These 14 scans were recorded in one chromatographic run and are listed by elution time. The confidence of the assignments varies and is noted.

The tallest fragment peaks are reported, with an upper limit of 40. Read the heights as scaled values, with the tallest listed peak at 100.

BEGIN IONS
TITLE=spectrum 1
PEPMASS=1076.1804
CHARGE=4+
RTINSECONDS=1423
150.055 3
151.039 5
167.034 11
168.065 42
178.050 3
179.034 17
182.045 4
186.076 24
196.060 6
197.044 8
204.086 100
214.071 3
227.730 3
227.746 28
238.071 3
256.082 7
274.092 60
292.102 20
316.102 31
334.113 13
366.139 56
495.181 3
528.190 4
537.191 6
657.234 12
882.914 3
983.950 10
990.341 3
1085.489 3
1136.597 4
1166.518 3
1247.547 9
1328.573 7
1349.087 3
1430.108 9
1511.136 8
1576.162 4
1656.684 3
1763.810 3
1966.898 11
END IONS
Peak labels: none
Leading candidate: unidentified
Measured neutral mass: 4300.692 Da

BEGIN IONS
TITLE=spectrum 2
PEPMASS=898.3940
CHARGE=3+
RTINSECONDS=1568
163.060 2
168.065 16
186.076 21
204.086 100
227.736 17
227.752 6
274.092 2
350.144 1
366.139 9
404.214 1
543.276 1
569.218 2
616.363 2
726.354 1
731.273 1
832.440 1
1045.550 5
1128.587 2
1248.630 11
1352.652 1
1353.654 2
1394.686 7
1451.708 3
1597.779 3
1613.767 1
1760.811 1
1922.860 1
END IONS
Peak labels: 404.214 y4, 616.363 y6, 832.440 y8, 543.276 b5, 168.065 HexNAc-2H2O oxonium, 186.076 HexNAc-H2O oxonium, 204.086 HexNAc oxonium, 366.139 HexHexNAc oxonium, 726.354 Y2²⁺, 1045.550 Y0, 1248.630 Y1, 1394.686 Y1+Fuc, 1451.708 Y2, 1597.779 Y2+Fuc, 1613.767 Y3
Leading candidate: N(HexNAc5Hex3Fuc1)VTDLVEGAK
Probability correct: 90%
Lower-ranked matches: none
Elemental formula: C108H181N17O61
Calculated mass: 2692.1584 Da
Measured neutral mass: 2692.160 Da
Residues whose order the peaks leave open: N1-V2, T3-D4, E7-K10

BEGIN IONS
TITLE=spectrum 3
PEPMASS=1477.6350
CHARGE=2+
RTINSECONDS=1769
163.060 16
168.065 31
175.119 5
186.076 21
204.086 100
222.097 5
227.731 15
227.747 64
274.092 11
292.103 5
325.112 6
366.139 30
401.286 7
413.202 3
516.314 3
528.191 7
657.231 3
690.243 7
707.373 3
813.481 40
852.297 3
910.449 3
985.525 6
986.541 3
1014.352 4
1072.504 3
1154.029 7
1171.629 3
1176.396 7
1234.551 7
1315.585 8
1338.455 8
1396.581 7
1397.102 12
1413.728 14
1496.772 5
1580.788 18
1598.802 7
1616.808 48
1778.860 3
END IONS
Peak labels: 175.119 y1, 401.286 y3, 516.314 y4, 813.481 y7, 985.525 y9, 1171.629 y11, 168.065 HexNAc-2H2O oxonium, 186.076 HexNAc-H2O oxonium, 204.086 HexNAc oxonium, 366.139 HexHexNAc oxonium, 528.191 Hex2HexNAc oxonium, 707.373 Y0²⁺, 910.449 Y2²⁺, 1072.504 Y4²⁺, 1413.728 Y0, 1616.808 Y1, 413.202 internal-DPTV
Leading candidate: NQSVGDPTVDLIR carrying about 1541 Da of N-glycan of unsettled composition
Probability correct: 90%
Lower-ranked matches: none
Measured neutral mass: 2953.255 Da

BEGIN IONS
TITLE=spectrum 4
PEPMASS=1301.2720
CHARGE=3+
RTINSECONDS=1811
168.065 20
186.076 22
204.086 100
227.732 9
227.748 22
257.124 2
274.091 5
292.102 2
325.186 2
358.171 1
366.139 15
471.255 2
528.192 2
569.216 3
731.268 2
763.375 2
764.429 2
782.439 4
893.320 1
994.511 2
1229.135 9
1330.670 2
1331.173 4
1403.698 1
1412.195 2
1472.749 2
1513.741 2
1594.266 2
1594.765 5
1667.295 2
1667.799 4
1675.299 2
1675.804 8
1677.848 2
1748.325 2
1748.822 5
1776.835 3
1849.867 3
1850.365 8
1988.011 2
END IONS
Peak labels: none
Leading candidate: unidentified
Measured neutral mass: 3900.794 Da

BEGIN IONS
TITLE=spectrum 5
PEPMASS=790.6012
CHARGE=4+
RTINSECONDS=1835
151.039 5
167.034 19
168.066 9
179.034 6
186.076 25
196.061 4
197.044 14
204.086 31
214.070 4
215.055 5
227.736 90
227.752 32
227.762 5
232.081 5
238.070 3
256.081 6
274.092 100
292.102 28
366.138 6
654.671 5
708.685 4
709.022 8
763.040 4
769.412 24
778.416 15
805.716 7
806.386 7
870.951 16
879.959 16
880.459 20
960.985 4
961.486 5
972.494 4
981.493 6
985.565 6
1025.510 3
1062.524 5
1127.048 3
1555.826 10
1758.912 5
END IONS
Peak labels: none
Leading candidate: unassigned
Measured neutral mass: 3158.376 Da

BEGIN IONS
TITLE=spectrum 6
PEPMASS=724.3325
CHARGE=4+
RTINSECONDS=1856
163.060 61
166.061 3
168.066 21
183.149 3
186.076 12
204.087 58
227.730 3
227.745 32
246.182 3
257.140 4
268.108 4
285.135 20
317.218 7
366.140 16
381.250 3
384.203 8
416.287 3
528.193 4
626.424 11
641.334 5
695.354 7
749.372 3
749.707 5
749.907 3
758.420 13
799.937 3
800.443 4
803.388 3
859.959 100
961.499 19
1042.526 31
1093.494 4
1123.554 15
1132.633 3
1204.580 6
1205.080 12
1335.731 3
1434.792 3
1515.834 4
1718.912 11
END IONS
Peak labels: 246.182 y2, 317.218 y3, 416.287 y4, 626.424 y6, 1132.633 y10, 285.135 b2, 384.203 b3, 257.140 a2, 168.066 HexNAc-2H2O oxonium, 186.076 HexNAc-H2O oxonium, 204.087 HexNAc oxonium, 366.140 HexHexNAc oxonium, 528.193 Hex2HexNAc oxonium, 641.334 Y2³⁺, 695.354 Y3³⁺, 749.372 Y4³⁺, 758.420 Y0²⁺, 803.388 Y5³⁺, 859.959 Y1²⁺, 961.499 Y2²⁺, 1042.526 Y3²⁺, 1123.554 Y4²⁺, 1204.580 Y5²⁺, 1515.834 Y0, 1718.912 Y1, 381.250 internal-PLVA, 749.707 Y4³⁺ iso1, 1205.080 Y5²⁺ iso1
Leading candidate: FHVN(HexNAc2Hex6)YTQPLVAVK
Probability correct: 90%
Lower-ranked matches: none
Elemental formula: C124H196N20O58
Calculated mass: 2893.3002 Da
Measured neutral mass: 2893.301 Da
Residues whose order the peaks leave open: F1-H2, N4-Q7, P8-L9, V12-K13

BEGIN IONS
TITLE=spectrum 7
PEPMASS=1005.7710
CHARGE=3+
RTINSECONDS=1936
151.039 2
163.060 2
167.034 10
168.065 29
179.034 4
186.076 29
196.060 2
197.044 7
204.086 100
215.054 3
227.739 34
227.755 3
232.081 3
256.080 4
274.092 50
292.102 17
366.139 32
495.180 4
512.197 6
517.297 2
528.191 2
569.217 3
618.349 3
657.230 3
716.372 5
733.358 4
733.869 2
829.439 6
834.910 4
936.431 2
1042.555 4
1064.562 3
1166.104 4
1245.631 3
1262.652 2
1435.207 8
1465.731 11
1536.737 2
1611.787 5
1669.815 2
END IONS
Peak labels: none
Leading candidate: unknown
Measured neutral mass: 3014.291 Da

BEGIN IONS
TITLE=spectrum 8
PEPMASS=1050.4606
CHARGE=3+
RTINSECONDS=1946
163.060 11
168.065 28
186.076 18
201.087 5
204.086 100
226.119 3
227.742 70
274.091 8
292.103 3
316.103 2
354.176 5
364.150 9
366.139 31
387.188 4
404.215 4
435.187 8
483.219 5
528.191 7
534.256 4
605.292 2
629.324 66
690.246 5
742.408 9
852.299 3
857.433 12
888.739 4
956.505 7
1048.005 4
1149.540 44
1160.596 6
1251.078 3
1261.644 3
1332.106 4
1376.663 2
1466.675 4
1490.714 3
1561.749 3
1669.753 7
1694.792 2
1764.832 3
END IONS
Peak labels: 404.215 y3, 629.324 y5, 742.408 y6, 857.433 y7, 956.505 y8, 1160.596 y10, 1261.644 y11, 1376.663 y12, 1490.714 y13, 1561.749 y14, 201.087 b2, 364.150 b3, 435.187 b4, 534.256 b5, 605.292 b6, 1466.675 b14, 387.188 y3-NH3, 168.065 HexNAc-2H2O oxonium, 186.076 HexNAc-H2O oxonium, 204.086 HexNAc oxonium, 366.139 HexHexNAc oxonium, 528.191 Hex2HexNAc oxonium, 1048.005 Y0²⁺, 1149.540 Y1²⁺, 1251.078 Y2²⁺, 1332.106 Y3²⁺, 226.119 internal-PQ, 354.176 internal-PQQ, 483.219 internal-PQQE
Leading candidate: AEYAVANDTGFVDIPQQEK carrying about 1054 Da of N-glycan of unsettled composition
Probability correct: 90%
Lower-ranked matches: none
Measured neutral mass: 3148.360 Da

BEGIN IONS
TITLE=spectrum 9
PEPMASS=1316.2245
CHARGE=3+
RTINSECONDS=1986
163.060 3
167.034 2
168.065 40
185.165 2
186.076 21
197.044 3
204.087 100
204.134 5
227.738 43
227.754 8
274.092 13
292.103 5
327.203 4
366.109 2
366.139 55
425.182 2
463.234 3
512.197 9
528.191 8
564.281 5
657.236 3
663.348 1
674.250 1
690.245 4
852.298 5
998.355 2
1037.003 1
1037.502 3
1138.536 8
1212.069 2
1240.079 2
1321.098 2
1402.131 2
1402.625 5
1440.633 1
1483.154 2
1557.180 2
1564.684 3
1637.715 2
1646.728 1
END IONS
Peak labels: 204.134 y2, 463.234 y4, 564.281 y5, 663.348 y6, 327.203 b3, 185.165 a2, 168.065 HexNAc-2H2O oxonium, 186.076 HexNAc-H2O oxonium, 204.087 HexNAc oxonium, 366.139 HexHexNAc oxonium, 512.197 HexHexNAcFuc oxonium, 528.191 Hex2HexNAc oxonium, 1037.003 Y0²⁺, 1138.536 Y1²⁺, 1240.079 Y2²⁺, 1321.098 Y3²⁺, 1402.131 Y4²⁺, 1483.154 Y5²⁺, 425.182 internal-NFY, 1037.502 Y0²⁺ iso1, 1402.625 Y4²⁺ iso1
Leading candidate: VINFYAGANQSMNVTC(cam)VGK, glycosylated (about 1874 Da of glycan, composition uncertain)
Probability correct: 90%
Lower-ranked matches: none
Measured neutral mass: 3945.652 Da

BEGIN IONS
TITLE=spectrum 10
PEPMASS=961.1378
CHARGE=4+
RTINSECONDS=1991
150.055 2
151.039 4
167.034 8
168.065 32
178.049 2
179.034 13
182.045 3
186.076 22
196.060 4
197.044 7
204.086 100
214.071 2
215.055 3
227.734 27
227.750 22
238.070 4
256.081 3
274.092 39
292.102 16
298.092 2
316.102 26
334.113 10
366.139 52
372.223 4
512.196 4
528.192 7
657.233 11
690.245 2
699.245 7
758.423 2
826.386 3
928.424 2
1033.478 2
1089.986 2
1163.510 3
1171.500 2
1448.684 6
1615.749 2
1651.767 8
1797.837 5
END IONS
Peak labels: 372.223 y4, 758.423 y7, 1033.478 y9, 168.065 HexNAc-2H2O oxonium, 186.076 HexNAc-H2O oxonium, 204.086 HexNAc oxonium, 274.092 NeuAc-H2O oxonium, 292.102 NeuAc oxonium, 366.139 HexHexNAc oxonium, 512.196 HexHexNAcFuc oxonium, 528.192 Hex2HexNAc oxonium, 657.233 HexHexNAcNeuAc oxonium, 826.386 Y1²⁺, 1089.986 Y4²⁺, 1448.684 Y0, 1651.767 Y1, 1797.837 Y1+Fuc
Leading candidate: N(HexNAc5Hex4Fuc1NeuAc2)STLC(cam)DLC(cam)IGPAK isolated at M+1
Probability correct: 90%
Lower-ranked matches: none
Elemental formula: C151H250N24O86S2
Calculated mass: 3839.5368 Da
Measured neutral mass: 3840.522 Da (M+1 peak)
Residues whose order the peaks leave open: N1-L4, C5-D6, L7-I9, G10-K13

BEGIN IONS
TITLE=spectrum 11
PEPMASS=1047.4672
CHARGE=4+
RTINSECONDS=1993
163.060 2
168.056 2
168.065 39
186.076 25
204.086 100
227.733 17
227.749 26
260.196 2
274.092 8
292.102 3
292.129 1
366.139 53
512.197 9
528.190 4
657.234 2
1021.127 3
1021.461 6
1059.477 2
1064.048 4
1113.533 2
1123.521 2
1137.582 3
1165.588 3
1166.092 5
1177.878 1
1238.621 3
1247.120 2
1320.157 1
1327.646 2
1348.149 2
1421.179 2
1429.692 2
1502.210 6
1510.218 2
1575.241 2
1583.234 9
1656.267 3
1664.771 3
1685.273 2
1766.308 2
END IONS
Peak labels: none
Leading candidate: unassigned
Measured neutral mass: 4185.840 Da

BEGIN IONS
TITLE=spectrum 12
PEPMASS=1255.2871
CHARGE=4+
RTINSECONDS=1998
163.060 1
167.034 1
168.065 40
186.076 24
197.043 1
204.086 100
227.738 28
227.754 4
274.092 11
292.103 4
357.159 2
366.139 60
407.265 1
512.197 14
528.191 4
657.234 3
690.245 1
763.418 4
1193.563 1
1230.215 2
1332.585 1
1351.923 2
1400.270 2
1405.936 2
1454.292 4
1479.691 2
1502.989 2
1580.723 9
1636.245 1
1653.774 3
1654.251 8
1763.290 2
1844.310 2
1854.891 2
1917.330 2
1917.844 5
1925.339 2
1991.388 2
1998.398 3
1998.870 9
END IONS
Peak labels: none
Leading candidate: not identified
Measured neutral mass: 5017.119 Da

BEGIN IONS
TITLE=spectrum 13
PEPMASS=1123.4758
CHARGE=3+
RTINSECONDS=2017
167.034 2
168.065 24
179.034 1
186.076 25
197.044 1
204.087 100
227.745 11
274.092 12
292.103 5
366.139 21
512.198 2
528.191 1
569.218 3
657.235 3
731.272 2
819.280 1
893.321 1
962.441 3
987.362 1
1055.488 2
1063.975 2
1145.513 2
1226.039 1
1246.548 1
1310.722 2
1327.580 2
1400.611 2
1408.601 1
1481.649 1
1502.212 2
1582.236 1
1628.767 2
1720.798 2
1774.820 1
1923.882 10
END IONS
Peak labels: none
Leading candidate: none found
Measured neutral mass: 3367.406 Da

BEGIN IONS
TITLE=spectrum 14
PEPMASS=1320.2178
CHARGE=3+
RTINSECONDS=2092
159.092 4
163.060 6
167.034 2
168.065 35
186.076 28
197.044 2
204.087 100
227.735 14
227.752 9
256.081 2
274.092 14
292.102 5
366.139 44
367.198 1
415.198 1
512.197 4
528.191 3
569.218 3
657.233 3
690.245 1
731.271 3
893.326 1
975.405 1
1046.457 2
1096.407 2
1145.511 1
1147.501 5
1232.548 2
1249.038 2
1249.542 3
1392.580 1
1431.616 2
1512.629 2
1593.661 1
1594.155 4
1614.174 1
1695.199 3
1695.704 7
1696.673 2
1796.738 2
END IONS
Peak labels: 367.198 y3, 975.405 y8, 1145.511 y10, 1232.548 y11, 1392.580 y12, 415.198 b3, 168.065 HexNAc-2H2O oxonium, 186.076 HexNAc-H2O oxonium, 204.087 HexNAc oxonium, 366.139 HexHexNAc oxonium, 528.191 Hex2HexNAc oxonium, 1147.501 Y1²⁺, 1249.038 Y2²⁺, 159.092 immonium W, 1249.542 Y2²⁺ iso1
Leading candidate: LDWLGNC(cam)SGLNDESYGYK carrying about 1867 Da of N-glycan of unsettled composition, taking the precursor as the M+1 isotope peak
Probability correct: 90%
Lower-ranked matches: none
Measured neutral mass: 3957.632 Da

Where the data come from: Enzyme: trypsin. The technique used to fragment the peptides was HCD.